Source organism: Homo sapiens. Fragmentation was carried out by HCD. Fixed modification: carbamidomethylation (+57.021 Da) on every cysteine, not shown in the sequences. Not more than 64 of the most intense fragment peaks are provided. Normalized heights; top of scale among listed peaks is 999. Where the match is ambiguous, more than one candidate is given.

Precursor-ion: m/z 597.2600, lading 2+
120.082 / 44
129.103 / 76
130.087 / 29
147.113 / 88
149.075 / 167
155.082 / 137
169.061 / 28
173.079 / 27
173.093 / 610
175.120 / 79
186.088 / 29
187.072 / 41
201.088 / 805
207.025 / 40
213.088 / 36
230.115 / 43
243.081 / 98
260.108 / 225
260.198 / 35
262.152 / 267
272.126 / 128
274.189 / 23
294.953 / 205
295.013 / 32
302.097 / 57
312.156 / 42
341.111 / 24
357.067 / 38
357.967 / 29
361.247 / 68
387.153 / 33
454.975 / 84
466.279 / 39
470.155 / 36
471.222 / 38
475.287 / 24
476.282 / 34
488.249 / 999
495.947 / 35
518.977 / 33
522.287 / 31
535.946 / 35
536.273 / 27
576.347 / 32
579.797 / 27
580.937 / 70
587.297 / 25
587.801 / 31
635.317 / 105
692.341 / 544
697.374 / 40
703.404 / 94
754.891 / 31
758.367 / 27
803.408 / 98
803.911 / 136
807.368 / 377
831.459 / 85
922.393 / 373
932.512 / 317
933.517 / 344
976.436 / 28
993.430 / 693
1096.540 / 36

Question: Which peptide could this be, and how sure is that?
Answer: AEADDGFPESR - 99%

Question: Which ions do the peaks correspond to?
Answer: imm(F) 120.08; a2 173.09; y1 175.12; internal-AD 187.07; b2 201.09; y2 262.15; b3 272.13; internal-ADD 302.10; b4 387.15; y4-17 471.22; y4 488.25; y5 635.32; y6 692.34; y7 807.37; y8 922.39; y9 993.43

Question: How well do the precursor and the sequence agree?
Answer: The m/z calculates to 597.2571, so the error is +4.9 ppm.

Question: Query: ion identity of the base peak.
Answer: It is y4 at m/z 488.249: the last 4 residues (PESR), charge 1+.